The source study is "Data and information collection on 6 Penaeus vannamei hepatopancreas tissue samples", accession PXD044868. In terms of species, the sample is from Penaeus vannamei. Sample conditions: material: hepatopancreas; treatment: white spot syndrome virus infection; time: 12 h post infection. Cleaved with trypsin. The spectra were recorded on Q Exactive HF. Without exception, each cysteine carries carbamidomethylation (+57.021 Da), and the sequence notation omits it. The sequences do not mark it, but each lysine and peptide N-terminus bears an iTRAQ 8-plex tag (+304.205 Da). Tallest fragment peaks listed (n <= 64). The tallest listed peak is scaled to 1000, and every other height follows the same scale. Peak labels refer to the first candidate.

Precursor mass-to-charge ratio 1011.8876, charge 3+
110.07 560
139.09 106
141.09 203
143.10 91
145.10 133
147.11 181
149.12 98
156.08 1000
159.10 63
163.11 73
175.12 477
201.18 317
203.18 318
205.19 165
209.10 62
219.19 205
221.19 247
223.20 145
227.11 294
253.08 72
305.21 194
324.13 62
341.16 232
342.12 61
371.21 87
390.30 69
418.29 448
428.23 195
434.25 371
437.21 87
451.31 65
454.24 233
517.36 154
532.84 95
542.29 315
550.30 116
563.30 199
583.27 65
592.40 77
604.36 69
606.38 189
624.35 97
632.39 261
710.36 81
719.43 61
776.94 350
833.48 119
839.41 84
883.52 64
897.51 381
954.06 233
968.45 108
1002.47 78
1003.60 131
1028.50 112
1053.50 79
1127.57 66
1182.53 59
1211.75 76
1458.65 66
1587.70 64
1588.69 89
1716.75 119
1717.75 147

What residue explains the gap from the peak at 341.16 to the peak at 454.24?
Delta = 113.08; match: leucine or isoleucine (L/I) (residue mass 113.08).

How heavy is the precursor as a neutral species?
3032.641 Da, where the mass equals 3 times (m/z − 1.00728).

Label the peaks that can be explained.
y1 +H: 156.08
y2 +A: 227.11
y3 +N: 341.16
y4 +L: 454.24
y6 +GI: 624.35
y10: 1028.50
y11 +V: 1127.57
b1 +L: 418.29
b2 +V: 517.36
b3 +D: 632.39
b4++ +K: 532.84
b5 +F: 1211.75
b5++: 606.38
b7++ +PE: 719.43
b8++ +D: 776.94
b9++ +L: 833.48
b10++ +Q: 897.51
b11++ +L: 954.06
b12++ +V: 1003.60
y2-H2O: 209.10
y3-NH3: 324.13
y4-NH3: 437.21
y5-NH3: 550.30
a1: 390.30
internal PEDLQ: 583.27
imm. H: 110.07

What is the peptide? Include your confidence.
LVDKFPEDLQLVTSSEGILNAH
Probability correct: 0.99

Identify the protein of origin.
Dipeptidase (C7M84_020850, A0A3R7P503), residues 153 to 174.